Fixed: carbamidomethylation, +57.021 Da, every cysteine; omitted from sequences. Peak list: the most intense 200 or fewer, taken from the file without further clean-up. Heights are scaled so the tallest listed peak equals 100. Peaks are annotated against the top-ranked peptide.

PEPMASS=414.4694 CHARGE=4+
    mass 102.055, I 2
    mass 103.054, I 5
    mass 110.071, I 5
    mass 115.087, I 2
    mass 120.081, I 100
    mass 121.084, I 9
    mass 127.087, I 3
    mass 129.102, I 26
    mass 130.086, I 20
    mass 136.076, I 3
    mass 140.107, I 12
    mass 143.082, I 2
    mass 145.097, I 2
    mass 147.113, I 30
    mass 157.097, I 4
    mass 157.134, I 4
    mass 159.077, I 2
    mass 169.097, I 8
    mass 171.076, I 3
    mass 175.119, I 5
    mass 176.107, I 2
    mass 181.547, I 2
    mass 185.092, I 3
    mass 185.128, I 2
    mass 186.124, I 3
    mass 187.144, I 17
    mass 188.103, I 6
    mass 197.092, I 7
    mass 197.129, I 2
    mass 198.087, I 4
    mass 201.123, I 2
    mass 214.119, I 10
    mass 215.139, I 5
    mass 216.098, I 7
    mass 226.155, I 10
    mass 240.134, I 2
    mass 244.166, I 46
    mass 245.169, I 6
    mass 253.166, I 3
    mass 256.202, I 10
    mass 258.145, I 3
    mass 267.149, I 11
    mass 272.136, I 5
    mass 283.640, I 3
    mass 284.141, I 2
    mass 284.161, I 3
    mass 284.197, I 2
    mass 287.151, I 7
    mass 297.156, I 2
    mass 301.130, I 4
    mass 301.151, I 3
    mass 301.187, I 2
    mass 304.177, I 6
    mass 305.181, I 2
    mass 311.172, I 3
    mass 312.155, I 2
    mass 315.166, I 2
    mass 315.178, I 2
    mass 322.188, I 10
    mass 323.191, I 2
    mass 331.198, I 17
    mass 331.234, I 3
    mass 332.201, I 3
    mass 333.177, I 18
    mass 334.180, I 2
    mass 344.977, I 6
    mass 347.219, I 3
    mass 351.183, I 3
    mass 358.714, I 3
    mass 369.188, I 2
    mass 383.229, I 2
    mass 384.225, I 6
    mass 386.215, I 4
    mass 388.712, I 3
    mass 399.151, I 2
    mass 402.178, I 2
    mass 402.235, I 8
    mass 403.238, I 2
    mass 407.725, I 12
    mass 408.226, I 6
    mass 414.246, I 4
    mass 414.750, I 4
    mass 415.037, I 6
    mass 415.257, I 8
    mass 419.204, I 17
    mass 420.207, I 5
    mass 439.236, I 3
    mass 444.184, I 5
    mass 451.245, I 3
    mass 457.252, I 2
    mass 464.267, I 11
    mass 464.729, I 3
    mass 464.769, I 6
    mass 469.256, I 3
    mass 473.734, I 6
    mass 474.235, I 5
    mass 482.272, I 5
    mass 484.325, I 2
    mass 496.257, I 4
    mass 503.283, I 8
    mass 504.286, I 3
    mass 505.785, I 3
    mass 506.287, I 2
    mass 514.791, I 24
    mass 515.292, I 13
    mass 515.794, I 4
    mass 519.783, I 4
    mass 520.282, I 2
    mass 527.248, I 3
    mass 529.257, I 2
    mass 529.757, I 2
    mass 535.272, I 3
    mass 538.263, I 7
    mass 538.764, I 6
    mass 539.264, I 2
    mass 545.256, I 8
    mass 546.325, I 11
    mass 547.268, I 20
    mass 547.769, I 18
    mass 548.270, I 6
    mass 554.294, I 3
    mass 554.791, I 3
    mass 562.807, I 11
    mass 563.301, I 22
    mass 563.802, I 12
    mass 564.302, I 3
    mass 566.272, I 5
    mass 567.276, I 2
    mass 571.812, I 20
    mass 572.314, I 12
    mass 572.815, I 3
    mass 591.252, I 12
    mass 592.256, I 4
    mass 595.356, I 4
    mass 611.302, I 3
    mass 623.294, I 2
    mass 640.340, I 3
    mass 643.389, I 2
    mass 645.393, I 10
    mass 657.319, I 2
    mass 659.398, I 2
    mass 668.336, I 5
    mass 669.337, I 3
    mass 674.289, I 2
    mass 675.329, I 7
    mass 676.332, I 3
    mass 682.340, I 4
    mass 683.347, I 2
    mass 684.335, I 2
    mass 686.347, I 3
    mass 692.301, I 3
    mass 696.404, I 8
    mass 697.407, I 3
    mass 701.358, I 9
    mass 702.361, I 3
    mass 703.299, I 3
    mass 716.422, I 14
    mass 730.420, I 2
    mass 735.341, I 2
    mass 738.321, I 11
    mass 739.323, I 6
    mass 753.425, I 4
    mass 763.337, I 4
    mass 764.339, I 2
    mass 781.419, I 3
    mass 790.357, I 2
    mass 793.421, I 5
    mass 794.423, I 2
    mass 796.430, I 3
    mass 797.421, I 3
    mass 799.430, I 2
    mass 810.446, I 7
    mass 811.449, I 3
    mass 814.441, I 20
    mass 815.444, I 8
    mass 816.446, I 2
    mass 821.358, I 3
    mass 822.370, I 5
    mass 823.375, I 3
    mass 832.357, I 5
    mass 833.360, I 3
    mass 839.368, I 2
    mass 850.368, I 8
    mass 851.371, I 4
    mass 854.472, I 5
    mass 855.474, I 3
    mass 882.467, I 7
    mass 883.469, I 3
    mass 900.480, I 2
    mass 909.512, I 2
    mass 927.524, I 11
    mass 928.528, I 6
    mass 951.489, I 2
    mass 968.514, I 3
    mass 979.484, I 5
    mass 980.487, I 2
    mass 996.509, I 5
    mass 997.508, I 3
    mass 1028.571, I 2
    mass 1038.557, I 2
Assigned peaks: 147.113 y1+ +K, 159.077 b2+ +AS, 545.256 b6+, 701.358 b7+ +R, 351.183 b7++, 814.441 b8+ +I, 407.725 b8++, 927.524 b9+ +L, 464.267 b9++, 686.347 b12++ +EEW, 129.102 y1-H2O+, 130.086 y1-NH3+, 640.340 y10-NH3++, 527.248 b6-H2O+, 684.335 b7-NH3+, 796.430 b8-H2O+, 797.421 b8-NH3+, 909.512 b9-H2O+, 1038.557 b10-H2O+, 519.783 b10-H2O++, 102.055 imm. E, 110.071 imm. H, 408.226 b8++ isotope, 464.769 b9++ isotope, 520.282 b10-H2O++ isotope, 702.361 b7+ isotope, 815.444 b8+ isotope, 816.446 b8+ 2nd isotope, 928.528 b9+ isotope
Putative IDs:
1. ASEAVSRILEEWHK | 90%
Chemical formula: C73H115N21O23 | Theoretical neutral mass: 1653.8475 Da | Intensity explained: 18% | Bond coverage: 7 of 13 | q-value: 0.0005 | Organism: Homo sapiens | Observed mass: 1653.848 Da | Residues the ladder does not order: A1-S2, E3-S6, E10-W12

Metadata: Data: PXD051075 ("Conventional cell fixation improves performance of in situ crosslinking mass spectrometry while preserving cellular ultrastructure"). Species in the dataset: Escherichia coli and Homo sapiens. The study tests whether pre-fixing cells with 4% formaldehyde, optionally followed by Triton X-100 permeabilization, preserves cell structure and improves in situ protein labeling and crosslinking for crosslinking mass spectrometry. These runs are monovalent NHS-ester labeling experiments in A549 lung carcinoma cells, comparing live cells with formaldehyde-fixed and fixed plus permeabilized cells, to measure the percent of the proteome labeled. Sample conditions: strain: A549; material: cells; treatment: no fixation; dose: 1 mM labeling reagent; time: 30 min labeling; medium: Ham's F-12K with 10% FBS. The sample was digested using trypsin. Acquisition details: instrument Orbitrap Eclipse, fragmentation HCD.